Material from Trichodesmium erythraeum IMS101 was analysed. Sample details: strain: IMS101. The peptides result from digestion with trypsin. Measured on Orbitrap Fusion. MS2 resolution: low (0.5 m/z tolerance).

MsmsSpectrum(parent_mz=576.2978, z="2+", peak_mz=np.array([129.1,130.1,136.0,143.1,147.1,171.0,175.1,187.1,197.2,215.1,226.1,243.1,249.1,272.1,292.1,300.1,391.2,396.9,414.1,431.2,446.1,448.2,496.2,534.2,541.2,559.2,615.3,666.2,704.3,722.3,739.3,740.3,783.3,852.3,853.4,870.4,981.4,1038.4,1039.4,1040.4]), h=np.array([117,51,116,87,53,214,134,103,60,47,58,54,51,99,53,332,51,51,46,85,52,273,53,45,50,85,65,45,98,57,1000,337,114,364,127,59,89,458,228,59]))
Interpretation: LGEIYQC(+57.02)IR
Match probability: 99%
PTMs: carbamidomethylation on C7; Monoisotopic mass: 1150.5805 Da; Precursor mass error: +0.5 ppm; Explained intensity: 76%; Cleavages seen: 6 of 8; Organism: Trichodesmium erythraeum
Fragment assignments: y1 (175.1); y3 (448.2); y5 (739.3); y6 (852.3); y7 (981.4); y8 (1038.4); b2 (171.0); b3 (300.1); b6 (704.3); y3-NH3 (431.2); y4-NH3 (559.2); y5-NH3 (722.3); a2 (143.1); a3 (272.1); Imm-Y (136.0); y5 iso1 (740.3); y6 iso1 (853.4); y8 iso1 (1039.4)